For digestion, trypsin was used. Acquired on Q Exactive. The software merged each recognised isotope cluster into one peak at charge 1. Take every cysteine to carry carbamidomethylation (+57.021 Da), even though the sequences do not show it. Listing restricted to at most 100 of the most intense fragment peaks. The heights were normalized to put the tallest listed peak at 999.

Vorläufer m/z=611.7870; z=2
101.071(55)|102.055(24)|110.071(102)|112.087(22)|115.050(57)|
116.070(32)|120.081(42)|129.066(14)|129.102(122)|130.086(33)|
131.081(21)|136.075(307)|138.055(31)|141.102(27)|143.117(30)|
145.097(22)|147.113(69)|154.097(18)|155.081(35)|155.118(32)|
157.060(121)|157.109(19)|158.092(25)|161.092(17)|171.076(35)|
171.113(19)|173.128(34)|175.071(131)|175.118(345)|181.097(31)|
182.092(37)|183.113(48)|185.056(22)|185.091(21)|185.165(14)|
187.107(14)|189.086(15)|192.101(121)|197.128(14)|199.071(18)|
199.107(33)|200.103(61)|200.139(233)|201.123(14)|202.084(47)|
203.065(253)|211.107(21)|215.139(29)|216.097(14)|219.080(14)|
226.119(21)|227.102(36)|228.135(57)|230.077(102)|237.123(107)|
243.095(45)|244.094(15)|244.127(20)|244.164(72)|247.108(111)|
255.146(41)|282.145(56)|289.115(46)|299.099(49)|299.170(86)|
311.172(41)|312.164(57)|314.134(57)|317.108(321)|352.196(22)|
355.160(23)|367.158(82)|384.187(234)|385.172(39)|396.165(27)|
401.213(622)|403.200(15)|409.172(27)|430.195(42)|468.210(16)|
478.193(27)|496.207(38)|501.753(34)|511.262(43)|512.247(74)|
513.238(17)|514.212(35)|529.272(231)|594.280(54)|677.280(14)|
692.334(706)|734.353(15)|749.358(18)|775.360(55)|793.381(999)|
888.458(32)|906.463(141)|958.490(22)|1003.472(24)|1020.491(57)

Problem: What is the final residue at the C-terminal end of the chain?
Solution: It is arginine (R).

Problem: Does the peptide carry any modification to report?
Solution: No, nothing to report.

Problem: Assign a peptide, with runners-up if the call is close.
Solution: SDNLTYQPER
Estimated confidence: secure

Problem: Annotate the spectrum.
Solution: 101.07 Q immonium | 102.06 E immonium | 112.09 R-NH3 immonium | 136.08 Y immonium | 157.11 y1-H2O | 158.09 y1-NH3 | 175.07 a2 | 175.12 y1 | 185.06 b2-H2O | 197.13 internal LT-H2O | 199.11 internal PE-CO | 200.14 internal NL-CO | 203.07 b2 | 215.14 internal LT | 226.12 internal QP | 227.10 internal PE | 228.14 internal NL | 230.08 internal DN | 289.12 a3 | 299.10 b3-H2O | 317.11 b3 | 355.16 internal QPE | 384.19 y3-NH3 | 401.21 y3 | 430.20 b4 | 501.75 y8-H2O++ | 511.26 y4-H2O | 512.25 y4-NH3 | 514.21 b5-NH3 | 529.27 y4 | 677.28 b6-NH3 | 692.33 y5 | 793.38 y6 | 888.46 y7-H2O | 906.46 y7 | 1003.47 y8-NH3

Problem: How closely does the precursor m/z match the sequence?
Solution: The deviation from the calculated m/z of 611.7886 is -2.6 ppm.

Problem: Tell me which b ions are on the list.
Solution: b2, b3 and b4.

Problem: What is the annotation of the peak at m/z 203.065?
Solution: The peak at m/z 203.065 belongs to b2, i.e. the first 2 residues (SD), charge 1+.

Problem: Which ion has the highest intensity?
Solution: What appears at m/z 793.381 is y6, namely the last 6 residues (TYQPER), charge 1+.